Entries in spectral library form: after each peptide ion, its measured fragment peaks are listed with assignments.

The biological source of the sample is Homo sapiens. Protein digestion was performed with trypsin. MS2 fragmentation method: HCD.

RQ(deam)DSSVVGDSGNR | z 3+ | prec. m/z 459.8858
101.072 8
102.056 29
110.072 32
112.051 32
112.088 6 Imm-R-NH3
120.082 21
129.103 67 int VG-CO
130.087 25
136.063 15
136.076 6
147.114 63
157.098 11 int VG
158.093 15 y1-NH3
159.077 14
175.120 42 y1
187.109 6 int SV
189.088 7
194.450 11
194.464 24
194.472 14
199.109 22
204.136 13
234.146 13
241.131 14
258.158 45 a2
259.161 68
274.189 38
346.185 9 y3
424.202 7
433.218 58 y4
438.173 9
547.250 8 a5
548.245 29 y5
557.235 28 b5-H2O
575.245 47 b5
605.268 100 y6
646.319 36 a6
674.316 90 b6
704.337 29 y7
820.349 7
Probability: 99%

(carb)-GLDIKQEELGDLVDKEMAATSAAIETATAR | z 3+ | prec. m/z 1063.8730
129.102 38
214.119 11 b2
229.101 10
244.129 11 int DK
257.095 20
275.208 12
286.140 28 int LGD
329.145 63 b3
386.138 100
442.231 12 b4
471.226 24
499.222 100
552.315 14 b5-H2O
646.288 30
648.333 14 y6
715.309 14
761.414 11 y7
832.452 22 y8
837.447 21
844.353 13
903.490 26 y9
913.465 14 b16^2
952.469 20
990.520 37 y10
1081.514 29
1091.570 51 y11
1152.551 49
1162.604 53 y12
1233.646 39 y13
1241.595 15 b11
1265.637 29
1302.644 10
1364.685 36 y14
1374.681 10 y26^2
1375.191 19 y26^2 isotope
1394.683 22
1481.709 57
1493.727 33 y15
1628.779 28
1736.848 13 y17
Probability: 99%

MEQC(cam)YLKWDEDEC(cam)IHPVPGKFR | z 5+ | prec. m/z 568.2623
129.066 18
129.102 47
130.065 9
133.043 15 Imm-C(cam)
136.076 24 Imm-Y
159.092 27 Imm-W
169.134 10
175.119 11 y1
188.074 22
199.180 8
217.081 8
233.095 37 a2
240.098 8
242.186 10 int LK
261.090 13 b2
272.070 16
296.105 16 int C(cam)Y-CO
302.682 16 y5^2
322.186 9 y2
324.100 9 int C(cam)Y
400.128 12
469.271 24 y8^2
507.304 10 y4
551.280 10
604.355 66 y5
670.347 14 y11^2
671.657 7 y16^3
672.327 8
674.274 8
689.831 8
727.863 13 y12^2
739.367 12
783.377 7 y13-H2O^2
792.381 8 y13^2
792.885 11 y13^2 isotope
800.476 100 y7
817.381 11
849.896 19 y14^2
937.535 21 y8
942.936 27 y15^2
Probability: 99%